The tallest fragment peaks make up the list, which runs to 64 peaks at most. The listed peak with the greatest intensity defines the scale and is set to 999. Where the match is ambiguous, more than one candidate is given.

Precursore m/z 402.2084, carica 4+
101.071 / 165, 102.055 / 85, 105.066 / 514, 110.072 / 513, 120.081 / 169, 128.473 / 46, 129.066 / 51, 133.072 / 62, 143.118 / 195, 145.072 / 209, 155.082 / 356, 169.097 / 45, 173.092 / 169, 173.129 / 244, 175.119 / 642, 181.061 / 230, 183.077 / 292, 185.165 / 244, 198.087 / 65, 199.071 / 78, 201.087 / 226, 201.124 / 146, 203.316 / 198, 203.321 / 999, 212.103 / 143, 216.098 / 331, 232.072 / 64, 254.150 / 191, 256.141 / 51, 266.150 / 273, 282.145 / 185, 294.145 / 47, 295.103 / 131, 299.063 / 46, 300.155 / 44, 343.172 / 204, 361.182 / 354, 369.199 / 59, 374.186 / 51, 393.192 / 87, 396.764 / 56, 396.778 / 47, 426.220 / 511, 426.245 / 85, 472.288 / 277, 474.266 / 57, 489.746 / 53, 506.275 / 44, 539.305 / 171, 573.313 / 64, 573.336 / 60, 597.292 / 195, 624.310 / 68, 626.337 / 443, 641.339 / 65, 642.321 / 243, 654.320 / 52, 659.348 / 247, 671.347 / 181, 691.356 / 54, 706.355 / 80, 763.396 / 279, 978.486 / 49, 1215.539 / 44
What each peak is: 175.119 y1 | 110.072 imm. H | 426.220 y4 | 626.337 y6 | 183.077 b2-H2O | 763.396 y7 | 201.087 b2 | 597.292 y11^2 | 282.145 b3-H2O | 539.305 y5 | 173.092 a2 | 101.071 imm. Q | 102.055 a1 | 369.199 y3 | 489.746 y9^2 | 978.486 y9 | 300.155 b3
Ranked matches: {"EAVLSQSQHSLGGHR": "99%"}
Molecular formula: C66H108N24O23 | Calculated mass: 1604.8019 Da | Error: +1.6 ppm | Intensity explained: 35% | Source protein: Speckle targeted PIP5K1A-regulated poly(A) polymerase (TUT1, Q9H6E5) | Organism: Homo sapiens | Order not shown by the fragments: E1-A2, S5-Q6, S7-Q8, G13-H14

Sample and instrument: The origin of the sample is Homo sapiens. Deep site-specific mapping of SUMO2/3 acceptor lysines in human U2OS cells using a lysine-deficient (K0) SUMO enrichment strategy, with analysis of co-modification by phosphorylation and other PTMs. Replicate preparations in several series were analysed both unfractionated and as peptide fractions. Sample details: strain: U2OS; material: cells; method: Q Exactive HF; fraction: F2. Protease used: trypsin. MS2 fragmentation method: HCD.